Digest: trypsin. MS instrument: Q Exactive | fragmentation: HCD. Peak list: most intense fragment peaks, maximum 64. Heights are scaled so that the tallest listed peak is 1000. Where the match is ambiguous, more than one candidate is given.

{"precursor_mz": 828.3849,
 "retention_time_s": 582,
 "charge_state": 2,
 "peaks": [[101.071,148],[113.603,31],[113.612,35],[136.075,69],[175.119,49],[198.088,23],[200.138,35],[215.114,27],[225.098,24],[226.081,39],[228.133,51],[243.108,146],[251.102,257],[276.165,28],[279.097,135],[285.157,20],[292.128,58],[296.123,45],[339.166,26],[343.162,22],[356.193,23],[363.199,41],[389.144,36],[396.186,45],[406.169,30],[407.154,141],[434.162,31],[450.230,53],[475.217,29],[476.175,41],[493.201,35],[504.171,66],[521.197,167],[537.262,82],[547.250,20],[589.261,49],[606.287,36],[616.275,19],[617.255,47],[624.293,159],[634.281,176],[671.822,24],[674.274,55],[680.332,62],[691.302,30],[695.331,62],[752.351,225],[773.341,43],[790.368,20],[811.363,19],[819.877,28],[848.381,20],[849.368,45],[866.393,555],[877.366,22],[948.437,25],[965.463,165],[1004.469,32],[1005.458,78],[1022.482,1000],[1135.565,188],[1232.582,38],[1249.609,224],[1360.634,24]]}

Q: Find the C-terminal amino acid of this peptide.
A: R, that is, arginine.

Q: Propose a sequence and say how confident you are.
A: DYQNLGVNGASSSSTR
Probability correct: 0.99

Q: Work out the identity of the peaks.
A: Imm-Q (101.071) | Imm-Y (136.075) | y1 (175.119) | int NL-CO (200.138) | int QN-CO (215.114) | int NL (228.133) | int QN (243.108) | a2 (251.102) | y2 (276.165) | b2 (279.097) | int NLG (285.157) | int YQ (292.128) | int QNL (356.193) | y3 (363.199) | b3-H2O (389.144) | int YQN (406.169) | b3 (407.154) | y4 (450.230) | a4 (493.201) | b4-NH3 (504.171) | b4 (521.197) | y5 (537.262) | y6-H2O (606.287) | b5-H2O (616.275) | b5-NH3 (617.255) | y6 (624.293) | b5 (634.281) | b6-NH3 (674.274) | y14-H2O 2+ (680.332) | b6 (691.302) | y7 (695.331) | y8 (752.351) | b7-NH3 (773.341) | b7 (790.368) | y9-H2O (848.381) | y9-NH3 (849.368) | y9 (866.393) | y10-NH3 (948.437) | y10 (965.463) | y11-H2O (1004.469) | y11-NH3 (1005.458) | y11 (1022.482) | y12 (1135.565) | y13-NH3 (1232.582) | y13 (1249.609) | y14-NH3 (1360.634)

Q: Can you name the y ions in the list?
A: y1, y2, y3, y4, y5, y6, y7, y8, y9, y10, y11, y12 and y13.

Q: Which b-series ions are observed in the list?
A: b2, b3, b4, b5, b6 and b7.